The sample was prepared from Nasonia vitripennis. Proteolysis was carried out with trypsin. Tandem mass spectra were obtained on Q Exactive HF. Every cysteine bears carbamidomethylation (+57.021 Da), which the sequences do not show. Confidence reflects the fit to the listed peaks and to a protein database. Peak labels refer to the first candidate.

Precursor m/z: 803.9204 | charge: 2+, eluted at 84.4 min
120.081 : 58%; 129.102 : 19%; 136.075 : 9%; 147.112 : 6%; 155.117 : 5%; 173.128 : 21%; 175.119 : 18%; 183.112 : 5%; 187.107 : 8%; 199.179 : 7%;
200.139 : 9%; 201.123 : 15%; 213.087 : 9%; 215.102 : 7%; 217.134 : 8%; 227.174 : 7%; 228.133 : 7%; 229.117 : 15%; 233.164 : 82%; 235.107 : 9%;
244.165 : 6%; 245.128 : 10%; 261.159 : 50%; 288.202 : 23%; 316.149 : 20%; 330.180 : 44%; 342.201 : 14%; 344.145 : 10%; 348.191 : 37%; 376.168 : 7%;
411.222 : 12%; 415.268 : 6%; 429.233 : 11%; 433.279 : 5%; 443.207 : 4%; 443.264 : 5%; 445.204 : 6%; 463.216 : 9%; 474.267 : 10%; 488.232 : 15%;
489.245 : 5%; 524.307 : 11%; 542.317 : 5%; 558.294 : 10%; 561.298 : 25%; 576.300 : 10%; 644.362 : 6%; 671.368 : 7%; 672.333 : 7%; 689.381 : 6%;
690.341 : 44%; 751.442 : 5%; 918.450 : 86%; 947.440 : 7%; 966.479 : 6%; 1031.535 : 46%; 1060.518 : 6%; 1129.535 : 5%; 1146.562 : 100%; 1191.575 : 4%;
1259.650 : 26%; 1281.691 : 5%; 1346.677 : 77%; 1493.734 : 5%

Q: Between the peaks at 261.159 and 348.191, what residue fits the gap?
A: Gap: 87.032 | Match: serine (S) | Residue mass: 87.032

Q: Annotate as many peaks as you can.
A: 175.119 is y1 +R | 288.202 is y2 +I | 474.267 is y4 +GE | 561.298 is y5 +S | 690.341 is y6 +E | 918.450 is y8 +LD | 1031.535 is y9 +L | 1146.562 is y10 +D | 1259.650 is y11 +I | 1346.677 is y12 +S | 1493.734 is y13 +F | 261.159 is b2 +LF | 348.191 is b3 +S | 576.300 is b5 +ID | 689.381 is b6 +L | 672.333 is y6-H2O | 1129.535 is y10-NH3 | 330.180 is b3-H2O | 443.264 is b4-H2O | 558.294 is b5-H2O | 671.368 is b6-H2O | 233.164 is a2 | 173.128 is internal-SI-CO | 183.112 is internal-SI-H2O | 199.179 is internal-LL-CO | 201.123 is internal-SI | 227.174 is internal-LL | 229.117 is internal-ID | 235.107 is internal-FS | 316.149 is internal-SID | 342.201 is internal-IDL | 429.233 is internal-SIDL | 463.216 is internal-FSID | 120.081 is F immonium

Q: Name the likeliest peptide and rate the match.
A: LFSIDLLDESGEIR
Conf.: 0.99